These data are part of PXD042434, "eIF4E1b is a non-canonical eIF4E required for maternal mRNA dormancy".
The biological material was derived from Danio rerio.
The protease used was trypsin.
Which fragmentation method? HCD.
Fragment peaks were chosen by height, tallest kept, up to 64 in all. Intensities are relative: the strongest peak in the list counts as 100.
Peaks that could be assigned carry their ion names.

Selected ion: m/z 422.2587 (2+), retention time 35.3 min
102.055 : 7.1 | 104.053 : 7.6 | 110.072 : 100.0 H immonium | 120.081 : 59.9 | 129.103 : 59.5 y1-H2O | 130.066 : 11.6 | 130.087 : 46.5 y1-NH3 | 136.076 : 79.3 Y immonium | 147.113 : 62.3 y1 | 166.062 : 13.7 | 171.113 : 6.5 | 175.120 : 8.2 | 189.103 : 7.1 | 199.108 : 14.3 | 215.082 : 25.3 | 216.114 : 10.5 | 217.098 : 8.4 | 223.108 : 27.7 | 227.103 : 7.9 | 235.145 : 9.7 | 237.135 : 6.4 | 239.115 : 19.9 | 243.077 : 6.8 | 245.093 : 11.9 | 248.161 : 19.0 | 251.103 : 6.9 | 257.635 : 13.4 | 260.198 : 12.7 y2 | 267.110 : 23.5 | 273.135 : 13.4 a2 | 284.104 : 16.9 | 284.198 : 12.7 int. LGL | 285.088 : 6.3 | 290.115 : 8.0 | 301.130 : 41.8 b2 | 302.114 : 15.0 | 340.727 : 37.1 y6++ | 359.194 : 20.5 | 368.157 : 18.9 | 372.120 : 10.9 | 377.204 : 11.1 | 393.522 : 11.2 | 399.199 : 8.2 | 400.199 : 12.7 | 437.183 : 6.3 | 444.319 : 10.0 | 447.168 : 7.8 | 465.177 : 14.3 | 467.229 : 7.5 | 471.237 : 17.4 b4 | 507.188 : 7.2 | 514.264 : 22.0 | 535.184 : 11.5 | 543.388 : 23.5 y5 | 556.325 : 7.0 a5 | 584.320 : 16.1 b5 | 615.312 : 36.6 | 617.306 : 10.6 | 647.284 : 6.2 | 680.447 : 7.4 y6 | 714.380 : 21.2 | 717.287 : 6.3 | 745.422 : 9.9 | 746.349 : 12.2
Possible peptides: {"YHLGLLK": "fairly high"}
Modified residues: none | Elemental formula: C41H66N10O9 | Theoretical neutral mass: 842.5014 Da | Precursor mass error: +1.7 ppm | Explained intensity: 45% | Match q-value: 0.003 | Protein match: Developmentally-regulated GTP-binding protein 2 (drg2, Q6TH20) | Protein positions: 25-31 | Observed mass: 842.503 Da